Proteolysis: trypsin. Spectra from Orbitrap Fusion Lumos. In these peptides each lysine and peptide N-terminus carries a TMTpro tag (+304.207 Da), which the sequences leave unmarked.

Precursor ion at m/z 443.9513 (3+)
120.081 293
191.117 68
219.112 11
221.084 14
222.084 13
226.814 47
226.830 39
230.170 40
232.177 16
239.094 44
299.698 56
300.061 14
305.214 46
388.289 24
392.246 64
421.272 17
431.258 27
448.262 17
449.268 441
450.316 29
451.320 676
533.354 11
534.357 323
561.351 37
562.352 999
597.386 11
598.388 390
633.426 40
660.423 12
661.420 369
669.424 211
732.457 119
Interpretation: SGIVAFK [99%]
Chemical formula: C50[13C]14H106N10[15N]4O15
Precursor error: +0.6 ppm
Bond coverage: 6 of 6
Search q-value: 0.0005
Fragment annotation:
- Imm-F, 120.081
- int. AF-CO, 191.117
- int. AF, 219.112
- y2^2, 299.698
- intact tag, 305.214
- b1, 392.246
- a2, 421.272
- b2-H2O, 431.258
- b2, 449.268
- y1, 451.320
- a3, 534.357
- b3, 562.352
- y2, 598.388
- a4, 633.426
- b4, 661.420
- y3, 669.424
- b5, 732.457